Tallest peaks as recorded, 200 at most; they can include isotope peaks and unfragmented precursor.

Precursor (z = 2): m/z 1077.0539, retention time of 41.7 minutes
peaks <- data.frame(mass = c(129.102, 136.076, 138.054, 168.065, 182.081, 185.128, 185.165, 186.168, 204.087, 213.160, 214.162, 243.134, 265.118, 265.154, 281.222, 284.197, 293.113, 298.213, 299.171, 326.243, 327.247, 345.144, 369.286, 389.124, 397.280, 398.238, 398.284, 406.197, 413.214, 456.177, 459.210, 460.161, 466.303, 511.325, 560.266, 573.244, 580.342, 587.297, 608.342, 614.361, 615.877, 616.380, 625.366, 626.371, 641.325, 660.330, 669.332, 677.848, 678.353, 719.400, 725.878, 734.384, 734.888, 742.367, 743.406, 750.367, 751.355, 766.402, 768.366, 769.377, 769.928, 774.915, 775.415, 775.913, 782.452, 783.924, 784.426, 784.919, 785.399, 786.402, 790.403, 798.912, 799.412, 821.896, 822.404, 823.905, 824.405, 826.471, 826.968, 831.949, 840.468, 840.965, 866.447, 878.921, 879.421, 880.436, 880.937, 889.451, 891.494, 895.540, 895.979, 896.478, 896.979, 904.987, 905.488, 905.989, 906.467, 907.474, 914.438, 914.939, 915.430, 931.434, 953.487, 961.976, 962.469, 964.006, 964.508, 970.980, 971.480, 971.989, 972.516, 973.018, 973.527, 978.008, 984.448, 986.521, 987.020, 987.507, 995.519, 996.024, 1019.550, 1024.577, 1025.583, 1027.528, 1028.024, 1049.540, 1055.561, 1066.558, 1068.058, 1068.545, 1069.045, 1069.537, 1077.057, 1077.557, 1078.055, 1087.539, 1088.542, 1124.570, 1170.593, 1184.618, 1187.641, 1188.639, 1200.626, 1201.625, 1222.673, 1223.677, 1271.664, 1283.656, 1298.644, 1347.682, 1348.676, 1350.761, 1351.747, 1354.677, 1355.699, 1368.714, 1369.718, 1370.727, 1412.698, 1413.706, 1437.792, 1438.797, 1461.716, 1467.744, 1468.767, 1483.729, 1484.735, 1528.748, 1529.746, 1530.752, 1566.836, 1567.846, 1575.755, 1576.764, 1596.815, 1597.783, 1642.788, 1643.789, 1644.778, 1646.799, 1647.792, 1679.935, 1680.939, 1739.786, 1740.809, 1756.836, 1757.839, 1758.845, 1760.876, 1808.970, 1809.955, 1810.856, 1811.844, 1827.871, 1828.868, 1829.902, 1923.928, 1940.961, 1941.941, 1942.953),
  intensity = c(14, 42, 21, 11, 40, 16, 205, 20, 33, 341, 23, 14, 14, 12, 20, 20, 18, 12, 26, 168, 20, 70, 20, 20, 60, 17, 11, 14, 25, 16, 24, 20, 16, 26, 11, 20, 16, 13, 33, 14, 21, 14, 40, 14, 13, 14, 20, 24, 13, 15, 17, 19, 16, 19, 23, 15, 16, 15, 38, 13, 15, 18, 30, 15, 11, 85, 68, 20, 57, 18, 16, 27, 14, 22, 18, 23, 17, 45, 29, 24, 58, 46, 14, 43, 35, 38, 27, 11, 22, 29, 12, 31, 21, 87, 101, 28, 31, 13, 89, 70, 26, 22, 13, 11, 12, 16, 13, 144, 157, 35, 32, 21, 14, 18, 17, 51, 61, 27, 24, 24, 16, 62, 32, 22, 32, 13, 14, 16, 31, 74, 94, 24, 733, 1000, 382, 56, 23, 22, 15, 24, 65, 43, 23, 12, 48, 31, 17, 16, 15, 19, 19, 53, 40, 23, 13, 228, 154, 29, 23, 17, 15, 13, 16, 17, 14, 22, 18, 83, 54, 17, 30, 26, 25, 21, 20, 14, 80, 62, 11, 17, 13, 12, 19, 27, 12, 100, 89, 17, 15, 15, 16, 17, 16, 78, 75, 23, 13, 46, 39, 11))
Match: VILANNC(+57.02)PALRKSEIEYY, very strong, 99%
Chemical formula: C96H153N25O29S | Theoretical neutral mass: 2152.0987 Da | Backbone bonds with an ion: 17 of 17 | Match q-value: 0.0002 | Organism: Homo sapiens | Order not fixed by the main ion series: none
Peaks accounted for:
ion	m/z
immonium Y	136.076
y1	182.081
int LA	185.128
a2	185.165
a2 13C	186.168
b2	213.160
b2 13C	214.162
int EI	243.134
int EY-CO	265.118
int EY	293.113
int ILA	298.213
int LAN	299.171
b3	326.243
b3 13C	327.247
y2	345.144
a4	369.286
int NNC(+57.02)	389.124
b4	397.280
int LRK	398.284
int IEY	406.197
int LANN	413.214
y3-H2O	456.177
int SEIE	459.210
int ANNC(+57.02)	460.161
b5	511.325
b6-NH3	608.342
b6	625.366
b6 13C	626.371
b13(2+)	719.400
b7-NH3	768.366
b14-H2O(2+)	774.915
b14-NH3(2+)	775.415
b14-NH3(2+) 13C	775.913
b14(2+)	783.924
b14(2+) 13C	784.426
b7	785.399
b7 13C	786.402
y13(2+)	821.896
y13(2+) 13C	822.404
b15-NH3(2+)	831.949
b15(2+)	840.468
b15(2+) 13C	840.965
y14(2+)	878.921
y14(2+) 13C	879.421
b16-H2O(2+)	895.979
b16-NH3(2+)	896.478
b16-NH3(2+) 13C	896.979
b16(2+)	904.987
b16(2+) 13C	905.488
b16(2+) 13C2	905.989
y15(2+)	914.438
y15(2+) 13C	914.939
y7	931.434
b9	953.487
y16-H2O(2+)	961.976
y16(2+)	970.980
y16(2+) 13C	971.480
y16(2+) 13C2	971.989
b17-NH3(2+)	978.008
b17(2+)	986.521
b17(2+) 13C	987.020
y17(2+)	1027.528
y17(2+) 13C	1028.024
b10-NH3	1049.540
precursor-H2O(2+)	1068.058
precursor-NH3(2+)	1068.545
precursor-NH3(2+) 13C	1069.045
precursor-NH3(2+) 13C2	1069.537
precursor(2+)	1077.057
precursor(2+) 13C	1077.557
precursor(2+) 13C2	1078.055
y8	1087.539
y8 13C	1088.542
y9	1200.626
y9 13C	1201.625
b11	1222.673
b11 13C	1223.677
y10	1271.664
b12	1350.761
y11	1368.714
y11 13C	1369.718
y11 13C2	1370.727
b13	1437.792
b13 13C	1438.797
y12	1528.748
y12 13C	1529.746
y12 13C2	1530.752
b14	1566.836
b14 13C	1567.846
y13	1642.788
y13 13C	1643.789
b15	1679.935
b15 13C	1680.939
y14	1756.836
y14 13C	1757.839
y14 13C2	1758.845
b16	1808.970
y15-NH3	1810.856
y15-NH3 13C	1811.844
y15	1827.871
y15 13C	1828.868
y16-NH3	1923.928
y16	1940.961

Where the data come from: The analysed material came from Homo sapiens. The study asks whether arginines in the RG-rich regions of the human RNA-binding protein PRRC2B are methylated. HA-tagged PRRC2B was immunoprecipitated from transfected HEK 293T cells, digested with chymotrypsin and analysed by LC-MS/MS to map methylated arginines. The protein sample was treated with chymotrypsin for digestion. Data were collected with HCD fragmentation on Q Exactive.